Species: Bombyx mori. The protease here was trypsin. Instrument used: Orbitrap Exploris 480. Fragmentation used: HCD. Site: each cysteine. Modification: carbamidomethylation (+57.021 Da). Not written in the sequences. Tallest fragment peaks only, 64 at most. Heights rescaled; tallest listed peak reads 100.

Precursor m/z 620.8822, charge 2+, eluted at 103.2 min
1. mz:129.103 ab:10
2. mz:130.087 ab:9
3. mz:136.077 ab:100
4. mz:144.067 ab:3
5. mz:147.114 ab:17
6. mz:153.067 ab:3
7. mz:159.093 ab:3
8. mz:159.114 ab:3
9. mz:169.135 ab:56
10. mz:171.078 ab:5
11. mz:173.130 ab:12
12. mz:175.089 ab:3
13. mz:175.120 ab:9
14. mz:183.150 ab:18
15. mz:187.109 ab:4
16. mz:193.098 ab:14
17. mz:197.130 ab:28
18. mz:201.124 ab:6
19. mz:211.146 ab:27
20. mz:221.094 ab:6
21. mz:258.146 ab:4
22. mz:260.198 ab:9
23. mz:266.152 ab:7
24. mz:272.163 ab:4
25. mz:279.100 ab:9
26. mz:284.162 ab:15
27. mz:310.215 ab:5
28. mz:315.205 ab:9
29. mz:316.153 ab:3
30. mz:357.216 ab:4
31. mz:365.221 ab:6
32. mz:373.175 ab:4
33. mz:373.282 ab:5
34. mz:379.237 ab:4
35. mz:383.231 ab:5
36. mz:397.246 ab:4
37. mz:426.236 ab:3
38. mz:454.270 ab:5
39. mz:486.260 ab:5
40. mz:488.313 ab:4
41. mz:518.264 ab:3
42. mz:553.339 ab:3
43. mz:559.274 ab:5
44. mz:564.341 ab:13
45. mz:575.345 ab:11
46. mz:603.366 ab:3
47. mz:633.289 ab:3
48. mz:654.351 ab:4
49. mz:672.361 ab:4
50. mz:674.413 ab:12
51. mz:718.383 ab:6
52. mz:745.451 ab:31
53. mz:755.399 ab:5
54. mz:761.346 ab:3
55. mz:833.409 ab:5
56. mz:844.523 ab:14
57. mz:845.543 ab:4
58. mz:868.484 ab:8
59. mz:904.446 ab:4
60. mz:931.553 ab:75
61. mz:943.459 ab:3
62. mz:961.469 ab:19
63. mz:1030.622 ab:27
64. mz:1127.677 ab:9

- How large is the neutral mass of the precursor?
  1239.750 Da, calculated as (m/z − 1.00728) × 2.

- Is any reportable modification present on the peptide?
  None to report.

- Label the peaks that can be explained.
  129.10: y1-18, 130.09: y1-17, 147.11: y1, 159.11: internal-VS-28, 169.14: internal-PV-28, 183.15: a2, 187.11: internal-VS, 197.13: internal-PV, 211.15: b2, 258.15: internal-SVA, 260.20: y2, 266.15: internal-PVS-18, 284.16: internal-PVS, 310.22: b3, 316.15: internal-SDI, 357.22: internal-VSVA, 373.18: internal-AVSD, 373.28: y3, 379.24: b4-18, 383.23: internal-PVSV, 397.25: b4, 454.27: internal-PVSVA, 488.31: y4, 553.34: internal-PVSVAV, 564.34: y11(2+), 575.35: y5, 674.41: y6, 745.45: y7, 844.52: y8, 868.48: b9, 931.55: y9, 1030.62: y10, 1127.68: y11

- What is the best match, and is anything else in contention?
  IPVSVAVSDIIK, probability 99%